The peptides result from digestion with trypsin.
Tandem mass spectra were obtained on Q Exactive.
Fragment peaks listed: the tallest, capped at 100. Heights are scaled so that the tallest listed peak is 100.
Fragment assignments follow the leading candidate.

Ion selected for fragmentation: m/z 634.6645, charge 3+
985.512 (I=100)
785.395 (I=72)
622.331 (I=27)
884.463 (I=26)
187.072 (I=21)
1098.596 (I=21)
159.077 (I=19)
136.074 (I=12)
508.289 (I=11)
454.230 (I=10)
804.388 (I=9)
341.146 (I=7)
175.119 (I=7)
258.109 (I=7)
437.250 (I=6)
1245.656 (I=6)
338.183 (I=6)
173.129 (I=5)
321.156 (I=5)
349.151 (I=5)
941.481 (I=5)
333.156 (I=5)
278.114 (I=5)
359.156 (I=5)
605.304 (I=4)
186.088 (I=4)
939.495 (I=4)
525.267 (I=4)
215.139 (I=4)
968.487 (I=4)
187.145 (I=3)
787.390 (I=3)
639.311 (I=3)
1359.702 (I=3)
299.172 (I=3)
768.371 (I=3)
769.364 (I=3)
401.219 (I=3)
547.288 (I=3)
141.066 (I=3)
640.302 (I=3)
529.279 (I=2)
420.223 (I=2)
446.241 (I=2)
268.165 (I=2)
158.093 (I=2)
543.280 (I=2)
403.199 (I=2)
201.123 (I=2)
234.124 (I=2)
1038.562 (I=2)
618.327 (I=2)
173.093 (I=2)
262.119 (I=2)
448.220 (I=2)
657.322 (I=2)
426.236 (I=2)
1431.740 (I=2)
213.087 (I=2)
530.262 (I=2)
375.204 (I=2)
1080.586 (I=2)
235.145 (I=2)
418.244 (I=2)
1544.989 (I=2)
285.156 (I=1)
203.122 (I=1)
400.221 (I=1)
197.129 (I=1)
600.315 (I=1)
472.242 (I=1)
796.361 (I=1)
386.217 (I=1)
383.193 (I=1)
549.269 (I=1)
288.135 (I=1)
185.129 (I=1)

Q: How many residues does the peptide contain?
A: 17 residues long.

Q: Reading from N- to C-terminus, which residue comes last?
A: R = arginine.

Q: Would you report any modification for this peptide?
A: No, none to report.

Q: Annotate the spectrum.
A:
- 175.119: y1 +R
- 338.183: y2 +Y
- 437.250: y3 +V
- 508.289: y4 +A
- 622.331: y5 +N
- 785.395: y6 +Y
- 884.463: y7 +V
- 985.512: y8 +T
- 1098.596: y9 +I
- 1245.656: y10 +F
- 1359.702: y11 +N
- 187.072: b2 +DA
- 258.109: b3 +A
- 359.156: b4 +T
- 472.242: b5 +L
- 543.280: b6 +A
- 657.322: b7 +N
- 804.388: b8 +F
- 158.093: y1-NH3
- 321.156: y2-NH3
- 420.223: y3-NH3
- 605.304: y5-NH3
- 768.371: y6-NH3
- 968.487: y8-NH3
- 1080.586: y9-H2O
- 341.146: b4-H2O
- 454.230: b5-H2O
- 525.267: b6-H2O
- 639.311: b7-H2O
- 159.077: a2
- 173.093: AT internal
- 173.129: TV-CO internal
- 185.129: LA internal
- 186.088: AN internal
- 187.145: TL-CO internal
- 197.129: TL-H2O internal
- 201.123: TV internal
- 215.139: TL internal
- 234.124: NF-CO internal
- 262.119: NF internal
- 278.114: YN internal
- 285.156: NAV internal
- 299.172: LAN internal
- 333.156: ANF internal
- 349.151: YNA internal
- 375.204: NFI internal
- 400.221: TLAN internal
- 446.241: LANF internal
- 448.220: VYNA internal
- 136.074: imm(Y)

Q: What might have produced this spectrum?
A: DAATLANFITVYNAVYR
Estimated probability: 99%
Other contenders: -